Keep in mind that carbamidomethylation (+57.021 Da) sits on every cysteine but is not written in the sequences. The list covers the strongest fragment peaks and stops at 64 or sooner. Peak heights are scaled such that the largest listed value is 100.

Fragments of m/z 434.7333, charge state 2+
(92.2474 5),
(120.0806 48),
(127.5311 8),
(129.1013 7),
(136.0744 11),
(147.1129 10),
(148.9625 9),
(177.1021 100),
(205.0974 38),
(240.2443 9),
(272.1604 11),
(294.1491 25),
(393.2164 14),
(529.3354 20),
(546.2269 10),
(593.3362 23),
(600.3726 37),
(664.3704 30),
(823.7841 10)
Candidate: GFASLVM[Oxidation]K [near certain]
Elemental formula: C39H65N9O11S
Theoretical neutral mass: 867.4524 Da
Mass error: -0.4 ppm
Cleavages seen: 5 of 7
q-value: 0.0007
Protein: L-glutamate gamma-semialdehyde dehydrogenase (rocA2, A0A0D8FUP3)
Position in protein: 37-44
Observed mass: 867.452 Da
Residues whose order the peaks leave open: G1-F2, S4-L5
Annotation:
  147.1129 y1
  294.1491 y2
  393.2164 y3
  593.3362 y5
  664.3704 y6
  205.0974 b2
  129.1013 y1-H2O
  529.3354 y5-CH4SO
  600.3726 y6-CH4SO
  177.1021 a2
  272.1604 internal-ASL
  120.0806 immonium F

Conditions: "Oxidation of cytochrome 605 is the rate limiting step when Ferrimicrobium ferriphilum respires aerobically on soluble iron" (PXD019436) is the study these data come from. The sample was sourced from Ferrimicrobium acidiphilum DSM 19497. Sample conditions: strain: DSM 19497; material: cells. The digestion used trypsin. How were the spectra acquired? On Orbitrap Fusion, using HCD.